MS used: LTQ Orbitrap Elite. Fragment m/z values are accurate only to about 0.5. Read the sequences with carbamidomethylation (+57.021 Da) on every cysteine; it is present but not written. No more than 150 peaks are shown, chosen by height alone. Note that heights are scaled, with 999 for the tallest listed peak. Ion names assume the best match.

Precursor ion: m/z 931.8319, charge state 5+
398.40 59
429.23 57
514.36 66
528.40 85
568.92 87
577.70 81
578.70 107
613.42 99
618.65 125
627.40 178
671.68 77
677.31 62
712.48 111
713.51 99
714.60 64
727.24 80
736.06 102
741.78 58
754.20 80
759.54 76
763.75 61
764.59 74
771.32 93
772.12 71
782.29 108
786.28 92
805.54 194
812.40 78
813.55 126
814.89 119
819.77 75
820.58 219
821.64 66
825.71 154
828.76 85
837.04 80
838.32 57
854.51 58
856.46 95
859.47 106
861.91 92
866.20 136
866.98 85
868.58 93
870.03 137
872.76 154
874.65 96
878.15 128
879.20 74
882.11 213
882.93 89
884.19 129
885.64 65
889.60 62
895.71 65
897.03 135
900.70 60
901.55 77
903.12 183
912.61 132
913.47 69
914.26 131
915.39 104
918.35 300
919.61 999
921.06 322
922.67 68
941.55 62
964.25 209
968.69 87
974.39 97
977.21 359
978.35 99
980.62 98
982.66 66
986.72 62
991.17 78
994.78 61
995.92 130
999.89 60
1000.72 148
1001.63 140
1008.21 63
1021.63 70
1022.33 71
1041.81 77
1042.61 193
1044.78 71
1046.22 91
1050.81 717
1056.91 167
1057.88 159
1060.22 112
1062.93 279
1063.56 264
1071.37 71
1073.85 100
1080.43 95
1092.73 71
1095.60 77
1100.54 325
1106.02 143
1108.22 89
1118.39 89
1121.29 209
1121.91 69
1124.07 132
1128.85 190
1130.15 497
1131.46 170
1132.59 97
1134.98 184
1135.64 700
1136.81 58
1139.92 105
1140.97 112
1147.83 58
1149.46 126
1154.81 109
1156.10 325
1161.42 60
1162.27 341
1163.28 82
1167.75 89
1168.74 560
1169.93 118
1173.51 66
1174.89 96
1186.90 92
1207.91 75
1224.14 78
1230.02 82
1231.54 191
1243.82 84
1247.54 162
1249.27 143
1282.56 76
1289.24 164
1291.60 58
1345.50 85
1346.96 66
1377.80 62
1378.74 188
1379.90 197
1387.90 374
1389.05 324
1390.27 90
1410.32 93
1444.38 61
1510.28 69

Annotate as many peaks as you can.
1168.74 b32+++
1130.15 y18++
1387.90 y23++
918.35 y7
820.58 b16++
805.54 y6
627.40 b12++
912.61 b8
813.55 b7
712.48 b6
613.42 b5
1410.32 b26++
913.47 b8 iso1
514.36 b4

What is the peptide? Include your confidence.
- VREEVVTVGNAVSEGLNQPTDDSCFDPYTVSHYAIGEEWER | 99%

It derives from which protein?
Fibronectin (Fn1, P11276), residues 2273 to 2313.